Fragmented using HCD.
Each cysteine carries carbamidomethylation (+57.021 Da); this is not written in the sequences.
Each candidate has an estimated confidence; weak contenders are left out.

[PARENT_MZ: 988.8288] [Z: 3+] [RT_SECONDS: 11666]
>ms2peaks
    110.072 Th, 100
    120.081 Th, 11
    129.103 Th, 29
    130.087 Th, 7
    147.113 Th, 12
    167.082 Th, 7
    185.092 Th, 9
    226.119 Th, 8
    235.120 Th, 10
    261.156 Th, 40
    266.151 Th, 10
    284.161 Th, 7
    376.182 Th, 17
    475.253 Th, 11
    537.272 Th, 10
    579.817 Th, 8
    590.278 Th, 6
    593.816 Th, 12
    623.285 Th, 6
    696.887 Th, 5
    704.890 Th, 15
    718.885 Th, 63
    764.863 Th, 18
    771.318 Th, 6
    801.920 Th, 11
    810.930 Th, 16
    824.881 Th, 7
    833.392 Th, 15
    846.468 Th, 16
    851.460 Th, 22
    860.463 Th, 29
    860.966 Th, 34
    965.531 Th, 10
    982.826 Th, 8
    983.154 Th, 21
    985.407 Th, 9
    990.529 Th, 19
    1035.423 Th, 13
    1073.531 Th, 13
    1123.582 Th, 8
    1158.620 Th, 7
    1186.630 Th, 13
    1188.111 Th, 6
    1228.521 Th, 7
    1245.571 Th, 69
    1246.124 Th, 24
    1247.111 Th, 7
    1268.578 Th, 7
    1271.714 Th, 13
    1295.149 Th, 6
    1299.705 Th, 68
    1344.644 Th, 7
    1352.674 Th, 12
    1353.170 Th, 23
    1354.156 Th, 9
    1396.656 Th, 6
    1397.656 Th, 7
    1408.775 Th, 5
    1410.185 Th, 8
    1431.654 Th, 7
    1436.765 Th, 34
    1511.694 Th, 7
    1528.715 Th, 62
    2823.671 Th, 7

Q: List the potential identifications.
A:
#1 FENLREIGNLLHPSVPISNDEDVDNK | high

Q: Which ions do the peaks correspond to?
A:
- 110.072: Imm-H
- 120.081: Imm-F
- 129.103: y1-H2O
- 130.087: y1-NH3
- 147.113: y1
- 167.082: int(PS-H2O)
- 185.092: int(PS)
- 235.120: int(HP)
- 261.156: y2
- 266.151: int(PSV-H2O)
- 284.161: int(PSV)
- 376.182: y3
- 475.253: y4
- 537.272: b9²⁺
- 590.278: y5
- 593.816: b10²⁺
- 623.285: y11²⁺
- 718.885: b12²⁺
- 764.863: y14²⁺
- 801.920: b14-H2O²⁺
- 810.930: b14²⁺
- 824.881: y15-NH3²⁺
- 833.392: y15²⁺
- 851.460: b15-H2O²⁺
- 860.463: b15²⁺
- 860.966: b15²⁺ iso1
- 965.531: b17²⁺
- 982.826: parent-H2O³⁺
- 983.154: parent-NH3³⁺
- 1035.423: y9
- 1073.531: b9
- 1123.582: b20²⁺
- 1158.620: a10
- 1186.630: b10
- 1188.111: b21²⁺
- 1228.521: y11-NH3
- 1245.571: y11
- 1271.714: a11
- 1295.149: b23²⁺
- 1299.705: b11
- 1344.644: y12
- 1352.674: b24²⁺
- 1353.170: b24²⁺ iso1
- 1408.775: a12
- 1431.654: y13
- 1436.765: b12
- 1511.694: y14-NH3
- 1528.715: y14

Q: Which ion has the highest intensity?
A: m/z 110.072 is Imm-H: the immonium ion of histidine.

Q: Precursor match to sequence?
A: The mass error is +0.7 ppm, as the calculated m/z is 988.8281.